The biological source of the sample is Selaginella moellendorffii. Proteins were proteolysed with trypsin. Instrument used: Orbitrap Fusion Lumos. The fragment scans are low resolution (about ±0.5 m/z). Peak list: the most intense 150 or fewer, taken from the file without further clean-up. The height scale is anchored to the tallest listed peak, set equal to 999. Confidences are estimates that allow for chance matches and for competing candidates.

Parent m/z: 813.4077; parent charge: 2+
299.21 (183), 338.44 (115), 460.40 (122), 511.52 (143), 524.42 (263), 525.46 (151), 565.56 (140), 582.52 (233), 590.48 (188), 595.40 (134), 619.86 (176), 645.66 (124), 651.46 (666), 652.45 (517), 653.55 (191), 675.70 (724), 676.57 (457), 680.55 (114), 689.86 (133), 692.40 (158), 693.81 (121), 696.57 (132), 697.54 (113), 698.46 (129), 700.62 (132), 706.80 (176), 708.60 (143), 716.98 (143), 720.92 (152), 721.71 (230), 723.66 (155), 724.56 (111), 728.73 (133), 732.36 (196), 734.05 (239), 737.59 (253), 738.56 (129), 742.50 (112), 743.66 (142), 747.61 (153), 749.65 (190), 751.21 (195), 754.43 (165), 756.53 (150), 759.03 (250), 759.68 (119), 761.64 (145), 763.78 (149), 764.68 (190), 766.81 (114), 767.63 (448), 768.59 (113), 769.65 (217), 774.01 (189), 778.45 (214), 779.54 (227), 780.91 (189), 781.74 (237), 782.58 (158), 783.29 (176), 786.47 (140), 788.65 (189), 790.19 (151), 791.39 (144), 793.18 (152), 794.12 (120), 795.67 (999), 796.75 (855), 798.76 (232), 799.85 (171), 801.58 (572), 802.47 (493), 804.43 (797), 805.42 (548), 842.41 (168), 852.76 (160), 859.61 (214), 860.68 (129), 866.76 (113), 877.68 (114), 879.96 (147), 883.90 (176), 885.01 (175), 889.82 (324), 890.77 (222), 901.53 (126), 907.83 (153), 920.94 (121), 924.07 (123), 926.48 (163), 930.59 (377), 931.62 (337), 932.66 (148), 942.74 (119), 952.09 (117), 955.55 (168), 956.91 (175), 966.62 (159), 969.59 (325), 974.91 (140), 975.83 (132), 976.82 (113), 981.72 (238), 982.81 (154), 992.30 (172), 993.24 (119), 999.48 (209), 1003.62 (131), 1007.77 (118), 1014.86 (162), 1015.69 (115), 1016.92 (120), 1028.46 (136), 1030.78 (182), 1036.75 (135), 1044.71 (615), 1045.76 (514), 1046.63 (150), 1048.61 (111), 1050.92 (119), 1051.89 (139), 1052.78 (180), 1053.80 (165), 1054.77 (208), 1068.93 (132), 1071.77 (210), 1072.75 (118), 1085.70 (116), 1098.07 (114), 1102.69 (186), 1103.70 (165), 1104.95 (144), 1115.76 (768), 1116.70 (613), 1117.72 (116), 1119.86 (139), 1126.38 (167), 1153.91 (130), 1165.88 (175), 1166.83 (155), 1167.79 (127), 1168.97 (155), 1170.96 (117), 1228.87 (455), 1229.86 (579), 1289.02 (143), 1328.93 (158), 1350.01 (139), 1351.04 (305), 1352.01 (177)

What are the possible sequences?
GQLVLANYDGAWYR
Estimated confidence: firm

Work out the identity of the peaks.
338.44 y(2) +YR, 524.42 y(3) +W, 595.40 y(4) +A, 767.63 y(6) +DG, 930.59 y(7) +Y, 1044.71 y(8) +N, 1115.76 y(9) +A, 1228.87 y(10) +L, 511.52 b(5), 582.52 b(6) +A, 696.57 b(7) +N, 859.61 b(8) +Y, 1102.69 b(11) +DGA, 565.56 b(6)-NH3, 804.43 parent-H2O^2+, 768.59 y(6) isotope, 860.68 b(8) isotope, 1045.76 y(8) isotope, 1103.70 b(11) isotope, 1116.70 y(9) isotope

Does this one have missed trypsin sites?
Count: 0.

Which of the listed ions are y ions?
y2, y3, y4, y6, y7, y8, y9 and y10.

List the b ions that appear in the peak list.
b5, b6, b7, b8 and b11.

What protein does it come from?
Ribonuclease (SELMODRAFT_165776, D8QXD4), residues 753 to 766; number of other genes with the same peptide: 1.